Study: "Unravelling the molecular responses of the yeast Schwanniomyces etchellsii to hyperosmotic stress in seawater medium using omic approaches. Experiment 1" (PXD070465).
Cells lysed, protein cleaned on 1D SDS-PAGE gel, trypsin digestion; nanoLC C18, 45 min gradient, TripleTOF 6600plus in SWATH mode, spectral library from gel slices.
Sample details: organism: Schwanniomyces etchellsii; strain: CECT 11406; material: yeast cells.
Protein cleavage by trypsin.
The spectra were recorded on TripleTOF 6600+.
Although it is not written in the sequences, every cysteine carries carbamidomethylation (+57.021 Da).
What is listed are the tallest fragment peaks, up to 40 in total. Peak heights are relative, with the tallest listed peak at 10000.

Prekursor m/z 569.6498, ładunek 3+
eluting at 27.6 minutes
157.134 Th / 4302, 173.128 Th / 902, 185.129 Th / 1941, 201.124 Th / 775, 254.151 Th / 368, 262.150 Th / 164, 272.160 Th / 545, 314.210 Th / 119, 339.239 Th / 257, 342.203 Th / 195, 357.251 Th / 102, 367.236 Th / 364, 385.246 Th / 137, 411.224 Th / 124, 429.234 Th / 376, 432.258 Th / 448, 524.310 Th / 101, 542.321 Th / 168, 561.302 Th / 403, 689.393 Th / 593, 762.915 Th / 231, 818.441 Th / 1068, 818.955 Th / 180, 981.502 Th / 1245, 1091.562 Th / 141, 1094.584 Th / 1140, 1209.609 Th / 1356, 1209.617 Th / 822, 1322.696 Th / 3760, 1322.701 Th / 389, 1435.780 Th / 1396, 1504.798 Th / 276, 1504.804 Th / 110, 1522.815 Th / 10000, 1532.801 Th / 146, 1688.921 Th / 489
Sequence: ALSIIDLYEKEGISR
Match confidence: 99%
Other contenders: none found
Mods: none
Error: +1.5 ppm
Share of listed intensity explained: 91%
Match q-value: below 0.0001
Neutral mass: 1705.928 Da
Assignments: 157.134 -> a2 | 173.128 -> int LS-CO | 185.129 -> b2 | 201.124 -> int LS | 254.151 -> b3-H2O | 262.150 -> y2 | 272.160 -> b3 | 314.210 -> int LSI | 342.203 -> int IID | 357.251 -> a4 | 367.236 -> b4-H2O | 385.246 -> b4 | 429.234 -> int SIID | 432.258 -> y4 | 561.302 -> y5 | 689.393 -> y6 | 818.441 -> y7 | 981.502 -> y8 | 1094.584 -> y9 | 1209.609 -> y10 | 1322.696 -> y11 | 1435.780 -> y12 | 1504.798 -> y13-H2O | 1522.815 -> y13 | 1532.801 -> b14